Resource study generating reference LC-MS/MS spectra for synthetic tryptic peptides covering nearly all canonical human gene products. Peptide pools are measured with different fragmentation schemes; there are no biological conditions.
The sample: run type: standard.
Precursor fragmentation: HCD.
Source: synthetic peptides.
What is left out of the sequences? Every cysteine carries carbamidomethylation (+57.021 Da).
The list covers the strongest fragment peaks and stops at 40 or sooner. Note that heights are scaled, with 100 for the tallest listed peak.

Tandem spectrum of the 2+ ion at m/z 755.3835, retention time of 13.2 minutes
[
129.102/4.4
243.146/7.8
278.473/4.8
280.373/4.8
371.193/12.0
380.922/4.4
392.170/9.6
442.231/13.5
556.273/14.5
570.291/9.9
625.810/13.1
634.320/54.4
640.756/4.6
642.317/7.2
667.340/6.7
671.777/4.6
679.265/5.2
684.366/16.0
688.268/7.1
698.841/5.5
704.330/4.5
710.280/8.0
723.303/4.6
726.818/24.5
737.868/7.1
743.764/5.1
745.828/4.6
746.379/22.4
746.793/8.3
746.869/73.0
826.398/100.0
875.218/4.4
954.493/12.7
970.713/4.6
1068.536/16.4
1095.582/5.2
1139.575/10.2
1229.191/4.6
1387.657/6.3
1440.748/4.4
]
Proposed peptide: LEQANKPSHLCGR
Match confidence: almost certain
Alternative assignments: n/a
Mass error: +0.4 ppm; Matched intensity: 75%; Cleavages seen: 8 of 12; Neutral mass: 1508.752 Da
Labelled peaks:
243.146,int NK
371.193,b3+
392.170,y3+
442.231,b4+
556.273,b5+
570.291,y10++
625.810,y11-NH3++
634.320,y11++
642.317,y5+
667.340,b6-NH3+
684.366,b6+
698.841,y12++
746.379,precursor-H2O++
746.869,precursor-NH3++
826.398,y7+
954.493,y8+
1068.536,y9+
1139.575,y10+